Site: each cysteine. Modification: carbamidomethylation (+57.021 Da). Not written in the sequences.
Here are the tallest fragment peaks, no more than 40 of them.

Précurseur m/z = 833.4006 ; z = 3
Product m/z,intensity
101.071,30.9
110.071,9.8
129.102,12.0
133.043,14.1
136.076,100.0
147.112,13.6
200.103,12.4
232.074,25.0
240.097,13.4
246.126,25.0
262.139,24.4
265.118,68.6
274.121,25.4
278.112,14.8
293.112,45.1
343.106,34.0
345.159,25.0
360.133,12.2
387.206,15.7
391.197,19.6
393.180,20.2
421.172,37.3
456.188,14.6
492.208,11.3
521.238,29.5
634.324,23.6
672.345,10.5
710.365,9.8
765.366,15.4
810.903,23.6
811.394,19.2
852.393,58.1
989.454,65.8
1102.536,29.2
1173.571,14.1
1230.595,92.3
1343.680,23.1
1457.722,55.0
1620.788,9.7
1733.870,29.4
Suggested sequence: YEQACILYNLGALHSMLGAMDK - 99%
Modifications: only the fixed ones; Chemical formula: C109H172N28O33S3; Mass error: -0.2 ppm; Observed mass: 2497.180 Da; Order not fixed by the main ion series: Y1-E2, C5-I6, G18-A19
Peaks accounted for: imm(Q) = 101.071, imm(H) = 110.071, y1-H2O = 129.102, imm(C(cam)) = 133.043, imm(Y) = 136.076, y1 = 147.112, int(QA) = 200.103, int(AC) = 232.074, int(CI-CO) = 246.126, y2 = 262.139, a2 = 265.118, int(CI) = 274.121, int(YN) = 278.112, b2 = 293.112, int(ACI) = 345.159, int(QAC) = 360.133, int(CIL) = 387.206, int(LYN) = 391.197, y3 = 393.180, b3 = 421.172, b4 = 492.208, y5 = 521.238, y6 = 634.324, y13(2+) = 672.345, y7 = 765.366, y15(2+) = 810.903, y8 = 852.393, y9 = 989.454, y10 = 1102.536, y11 = 1173.571, y12 = 1230.595, y13 = 1343.680, y14 = 1457.722, y15 = 1620.788, y16 = 1733.870

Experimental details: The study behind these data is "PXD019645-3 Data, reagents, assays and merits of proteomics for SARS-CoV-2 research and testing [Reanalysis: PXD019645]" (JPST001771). Sample conditions: material: cells. The digesting enzyme was trypsin. Instrument of acquisition: Orbitrap Fusion Lumos.